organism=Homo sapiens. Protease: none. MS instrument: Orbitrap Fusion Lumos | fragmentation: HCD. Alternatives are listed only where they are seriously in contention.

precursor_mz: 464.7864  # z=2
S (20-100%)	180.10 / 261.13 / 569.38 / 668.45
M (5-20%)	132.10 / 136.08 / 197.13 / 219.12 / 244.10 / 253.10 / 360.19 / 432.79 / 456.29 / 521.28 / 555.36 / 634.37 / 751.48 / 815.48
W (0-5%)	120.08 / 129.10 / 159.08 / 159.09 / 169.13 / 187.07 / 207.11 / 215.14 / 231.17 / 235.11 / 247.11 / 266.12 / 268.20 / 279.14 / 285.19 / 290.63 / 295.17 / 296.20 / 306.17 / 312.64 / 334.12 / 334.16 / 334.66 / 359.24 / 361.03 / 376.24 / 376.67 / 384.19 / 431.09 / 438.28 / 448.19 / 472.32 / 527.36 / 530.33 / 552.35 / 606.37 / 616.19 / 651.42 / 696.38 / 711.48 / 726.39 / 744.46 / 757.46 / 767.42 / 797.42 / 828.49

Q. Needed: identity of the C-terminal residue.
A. L/I, that is, leucine or isoleucine.

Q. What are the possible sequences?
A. IM(+15.99)VPLARI
Confidence: 0.99

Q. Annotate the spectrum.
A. 569.38 y5; 668.45 y6; 261.13 b2; 815.48 y7; 197.13 b2-CH4SO; 751.48 y7-CH4SO; 219.12 int. M(+15.99)V-CO; 360.19 b3; 432.79 p-CH4SO++; 132.10 y1; 285.19 y5++; 552.35 y5-NH3; 472.32 y4; 247.11 int. M(+15.99)V; 296.20 b3-CH4SO; 651.42 y6-NH3; 438.28 int. PLAR; 359.24 y3

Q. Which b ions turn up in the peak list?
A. b2 and b3.